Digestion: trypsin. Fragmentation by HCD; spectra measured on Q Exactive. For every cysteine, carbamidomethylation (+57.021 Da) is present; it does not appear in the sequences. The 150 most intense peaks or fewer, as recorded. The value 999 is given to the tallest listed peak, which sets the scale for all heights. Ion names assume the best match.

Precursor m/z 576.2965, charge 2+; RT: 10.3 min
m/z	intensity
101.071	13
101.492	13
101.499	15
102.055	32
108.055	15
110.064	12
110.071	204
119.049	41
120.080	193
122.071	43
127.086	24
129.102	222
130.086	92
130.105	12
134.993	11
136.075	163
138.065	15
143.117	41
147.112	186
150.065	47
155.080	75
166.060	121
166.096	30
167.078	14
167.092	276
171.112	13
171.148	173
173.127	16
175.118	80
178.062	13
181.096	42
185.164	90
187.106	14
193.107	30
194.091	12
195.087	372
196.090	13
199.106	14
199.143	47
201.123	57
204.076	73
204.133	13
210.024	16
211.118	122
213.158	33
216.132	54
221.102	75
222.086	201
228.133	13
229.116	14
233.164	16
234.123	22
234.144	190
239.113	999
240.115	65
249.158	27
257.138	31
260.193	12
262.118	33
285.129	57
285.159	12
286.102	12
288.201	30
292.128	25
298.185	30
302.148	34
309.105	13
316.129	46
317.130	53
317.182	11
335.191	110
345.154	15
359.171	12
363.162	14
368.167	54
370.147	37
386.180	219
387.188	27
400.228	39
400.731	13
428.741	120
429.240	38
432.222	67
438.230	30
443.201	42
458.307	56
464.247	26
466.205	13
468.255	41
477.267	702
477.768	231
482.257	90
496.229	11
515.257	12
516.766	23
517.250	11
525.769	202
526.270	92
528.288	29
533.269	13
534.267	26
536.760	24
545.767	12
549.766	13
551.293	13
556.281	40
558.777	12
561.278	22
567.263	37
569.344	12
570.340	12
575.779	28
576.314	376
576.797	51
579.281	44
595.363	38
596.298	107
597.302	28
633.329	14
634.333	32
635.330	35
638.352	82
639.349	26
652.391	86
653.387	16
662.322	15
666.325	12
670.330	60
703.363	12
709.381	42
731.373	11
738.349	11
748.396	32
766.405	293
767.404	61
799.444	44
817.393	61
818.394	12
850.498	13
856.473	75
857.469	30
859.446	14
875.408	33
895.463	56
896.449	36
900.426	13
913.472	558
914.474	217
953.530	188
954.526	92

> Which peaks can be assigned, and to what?
- 147.112: y1
- 234.144: y2
- 335.191: y3
- 482.257: y4
- 596.298: y5
- 709.381: y6
- 766.405: y7
- 913.472: y8
- 525.769: y9^2
- 239.113: b2
- 386.180: b3
- 443.201: b4
- 556.281: b5
- 670.330: b6
- 817.393: b7
- 129.102: y1-H2O
- 130.086: y1-NH3
- 216.132: y2-H2O
- 317.182: y3-H2O
- 464.247: y4-H2O
- 748.396: y7-H2O
- 895.463: y8-H2O
- 896.449: y8-NH3
- 516.766: y9-H2O^2
- 221.102: b2-H2O
- 368.167: b3-H2O
- 900.426: b8-H2O
- 211.118: a2
- 528.288: a5
- 143.117: internal GI-CO
- 171.112: internal GI
- 228.133: internal IN
- 234.123: internal NF-CO
- 262.118: internal NF
- 345.154: internal NFT-H2O
- 363.162: internal NFT
- 432.222: internal FGIN
- 110.071: imm(H)
- 120.080: imm(F)
- 130.105: y1-H2O M+1
- 240.115: b2 M+1
- 526.270: y9^2 M+1
- 597.302: y5 M+1
- 767.404: y7 M+1
- 818.394: b7 M+1
- 914.474: y8 M+1

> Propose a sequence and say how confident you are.
THFGINFTSK
Match confidence: confident, 99%
Not ruled out: nothing close

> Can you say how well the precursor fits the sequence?
The m/z should be 576.2958 in theory, so the error is +1.2 ppm.

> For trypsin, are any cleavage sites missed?
The peptide contains none.

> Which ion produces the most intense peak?
You are looking at b2 at m/z 239.113, which corresponds to the first 2 residues (TH), charge 1+.